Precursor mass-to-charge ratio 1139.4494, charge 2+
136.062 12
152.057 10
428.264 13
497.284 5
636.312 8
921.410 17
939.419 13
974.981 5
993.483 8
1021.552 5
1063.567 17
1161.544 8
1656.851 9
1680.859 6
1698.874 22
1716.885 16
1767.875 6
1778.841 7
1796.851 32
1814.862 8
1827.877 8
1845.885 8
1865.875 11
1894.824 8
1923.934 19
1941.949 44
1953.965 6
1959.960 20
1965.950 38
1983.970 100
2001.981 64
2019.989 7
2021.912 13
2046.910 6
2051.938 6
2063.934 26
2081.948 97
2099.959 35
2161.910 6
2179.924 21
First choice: S(ph)ESPPRSES(ph)PPRSES(ph)PVGR
Assignment confidence: very low, 35%
Close rivals: SES(ph)PPRSES(ph)PPRSES(ph)PVGR [very low, 20%]; S(ph)ES(ph)PPRSESPPRSES(ph)PVGR [very low, 10%]; S(ph)ESPPRS(ph)ESPPRSES(ph)PVGR [very low, 10%]
The site of the modification is ambiguous.
Precursor neutral mass: 2276.884 Da
Labelled peaks under the best match:
y4	428.264
y5-H3PO4	497.284
b6-H3PO4	636.312
y16-NH3(2+)	939.419
y10-H3PO4	1063.567
y10	1161.544
y16-H3PO4	1796.851
y16	1894.824

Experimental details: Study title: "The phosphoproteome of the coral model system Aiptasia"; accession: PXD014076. Species sampled: Exaiptasia diaphana. Sample conditions: material: whole anemones; extract: TiO2 phosphopeptide enrichment after high pH fractionation. Proteolytic enzyme: trypsin. Fragments with a clear isotope pattern were recalculated as singly charged ions.